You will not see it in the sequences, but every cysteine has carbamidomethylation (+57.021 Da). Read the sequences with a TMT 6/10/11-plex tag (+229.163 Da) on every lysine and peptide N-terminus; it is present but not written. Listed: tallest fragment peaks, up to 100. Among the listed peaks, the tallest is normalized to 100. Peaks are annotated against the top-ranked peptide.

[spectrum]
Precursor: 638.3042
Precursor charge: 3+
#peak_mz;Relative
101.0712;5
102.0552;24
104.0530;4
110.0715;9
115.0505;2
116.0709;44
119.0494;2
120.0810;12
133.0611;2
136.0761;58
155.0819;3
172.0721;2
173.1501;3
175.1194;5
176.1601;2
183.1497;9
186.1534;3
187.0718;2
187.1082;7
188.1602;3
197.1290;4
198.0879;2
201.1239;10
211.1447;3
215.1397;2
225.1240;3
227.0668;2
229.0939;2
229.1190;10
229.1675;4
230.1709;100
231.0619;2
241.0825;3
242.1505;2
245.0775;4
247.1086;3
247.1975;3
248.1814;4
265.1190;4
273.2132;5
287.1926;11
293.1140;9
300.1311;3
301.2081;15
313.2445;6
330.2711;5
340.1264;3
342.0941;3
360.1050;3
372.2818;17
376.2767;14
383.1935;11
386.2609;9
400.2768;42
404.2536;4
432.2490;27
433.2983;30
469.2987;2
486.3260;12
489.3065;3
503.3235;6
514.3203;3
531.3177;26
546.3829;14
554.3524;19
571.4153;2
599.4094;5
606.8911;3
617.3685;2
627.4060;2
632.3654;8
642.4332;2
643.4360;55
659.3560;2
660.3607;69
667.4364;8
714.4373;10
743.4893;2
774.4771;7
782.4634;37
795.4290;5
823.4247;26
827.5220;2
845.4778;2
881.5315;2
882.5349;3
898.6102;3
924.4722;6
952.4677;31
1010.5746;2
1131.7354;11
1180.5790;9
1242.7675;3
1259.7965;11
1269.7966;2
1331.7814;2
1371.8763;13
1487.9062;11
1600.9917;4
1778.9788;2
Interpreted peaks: {"y_1": 116.07, "y_2": 187.11, "b_1": 287.19, "b_2": 400.28, "b_4": 554.35, "b_5": 667.44, "b_6": 782.46, "b_7": 881.53, "b_8": 1010.57, "a_2": 372.28, "imm(E)": 102.06, "intact tag": 230.17}
Candidate: GIPGLDVEDDEEGGGGAP
Probability correct: 99%
Share of listed intensity explained: 30%
Source protein: A-kinase anchor protein 8-like (AKAP8L, Q9ULX6)
Location: 629-646
Protein's organism: Homo sapiens
Measured neutral mass: 1911.891 Da
Residues whose order the peaks leave open: P3-G4, D9-G16

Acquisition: The biological material was derived from Homo sapiens. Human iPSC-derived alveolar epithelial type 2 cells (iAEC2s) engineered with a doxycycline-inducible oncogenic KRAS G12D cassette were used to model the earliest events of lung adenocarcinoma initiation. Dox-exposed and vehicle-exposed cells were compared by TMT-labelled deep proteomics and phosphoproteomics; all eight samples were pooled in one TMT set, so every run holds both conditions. Sample details: strain: iPSC line with NKX2-1 GFP and SFTPC tdTomato reporters; material: iPSC-derived alveolar epithelial type 2 cells; genotype: doxycycline-inducible KRAS G12D in AAVS1; extract: whole proteome; tmt mix: doxycycline vs vehicle. Digested with trypsin. The peptides were measured on Q Exactive HF-X. These are deconvoluted peaks, so an ion of higher charge, the precursor included, can appear at its 1+ m/z.